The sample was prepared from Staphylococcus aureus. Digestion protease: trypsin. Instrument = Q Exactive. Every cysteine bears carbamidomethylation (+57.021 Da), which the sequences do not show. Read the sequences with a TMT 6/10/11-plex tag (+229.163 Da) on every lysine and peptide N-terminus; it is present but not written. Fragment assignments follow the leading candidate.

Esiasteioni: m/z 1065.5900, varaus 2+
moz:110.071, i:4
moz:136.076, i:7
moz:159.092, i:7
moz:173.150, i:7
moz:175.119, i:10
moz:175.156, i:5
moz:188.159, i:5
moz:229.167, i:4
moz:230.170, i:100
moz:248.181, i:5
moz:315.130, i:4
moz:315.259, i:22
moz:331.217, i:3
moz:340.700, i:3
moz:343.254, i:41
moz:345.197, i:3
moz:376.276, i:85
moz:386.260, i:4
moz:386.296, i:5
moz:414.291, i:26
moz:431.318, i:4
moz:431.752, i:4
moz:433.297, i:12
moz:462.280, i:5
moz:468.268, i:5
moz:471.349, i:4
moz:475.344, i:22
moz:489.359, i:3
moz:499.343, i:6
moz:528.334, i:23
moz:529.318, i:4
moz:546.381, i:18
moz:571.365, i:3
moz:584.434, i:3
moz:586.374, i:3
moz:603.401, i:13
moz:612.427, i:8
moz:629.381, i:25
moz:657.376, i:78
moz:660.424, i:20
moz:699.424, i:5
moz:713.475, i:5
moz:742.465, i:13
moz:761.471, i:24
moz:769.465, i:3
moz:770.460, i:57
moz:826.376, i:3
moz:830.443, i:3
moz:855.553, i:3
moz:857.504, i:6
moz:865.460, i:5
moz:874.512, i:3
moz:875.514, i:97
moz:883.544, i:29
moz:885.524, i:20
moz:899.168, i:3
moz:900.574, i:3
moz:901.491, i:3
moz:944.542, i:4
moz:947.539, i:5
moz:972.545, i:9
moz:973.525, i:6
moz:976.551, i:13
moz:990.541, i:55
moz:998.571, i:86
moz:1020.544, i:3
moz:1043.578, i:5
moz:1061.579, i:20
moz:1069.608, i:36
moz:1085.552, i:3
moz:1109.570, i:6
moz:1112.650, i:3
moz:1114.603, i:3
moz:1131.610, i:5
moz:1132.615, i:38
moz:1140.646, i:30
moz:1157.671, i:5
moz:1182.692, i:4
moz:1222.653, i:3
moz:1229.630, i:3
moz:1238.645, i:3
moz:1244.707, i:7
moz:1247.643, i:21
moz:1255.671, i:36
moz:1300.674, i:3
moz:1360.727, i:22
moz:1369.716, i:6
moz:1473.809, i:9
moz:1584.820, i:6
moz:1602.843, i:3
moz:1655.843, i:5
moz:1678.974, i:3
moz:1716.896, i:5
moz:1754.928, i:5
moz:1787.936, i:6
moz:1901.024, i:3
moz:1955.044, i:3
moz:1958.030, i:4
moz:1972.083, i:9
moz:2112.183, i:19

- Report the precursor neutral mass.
  That works out to 2129.165 Da: (m/z − 1.00728) × 2.

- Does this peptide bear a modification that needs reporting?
  Yep: deamidation on N10.

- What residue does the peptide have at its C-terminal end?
  K = lysine.

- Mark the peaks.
  230.17 cleaved tag; 315.13 int(ANE); 315.26 a1+; 343.25 b1+; 376.28 y1+; 386.30 a2+; 414.29 b2+; 475.34 y2+; 528.33 b3+; 546.38 y3+; 586.37 y4-NH3+; 603.40 y4+; 629.38 a4+; 657.38 b4+; 660.42 y5+; 742.47 a5+; 761.47 y6+; 770.46 b5+; 855.55 a6+; 857.50 y7-H2O+; 875.51 y7+; 883.54 b6+; 990.54 y8+; 998.57 b7+; 1061.58 y9+; 1069.61 b8+; 1112.65 a9+; 1114.60 y10-H2O+; 1132.62 y10+; 1140.65 b9+; 1229.63 y11-H2O+; 1238.65 b10-NH3+; 1247.64 y11+; 1255.67 b10+; 1360.73 y12+; 1369.72 b11+; 1473.81 y13+; 1602.84 y14+; 1655.84 b15+; 1716.90 y15+; 1787.94 y16+

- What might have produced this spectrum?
  * LANEILDAAN(+0.98)NTGGAVK, almost certain

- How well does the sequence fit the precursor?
  The m/z should be 1065.5940 in theory, so the error is -3.7 ppm.

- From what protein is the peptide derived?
  Small ribosomal subunit protein uS7 (rpsG, P66615), residues 120 to 136.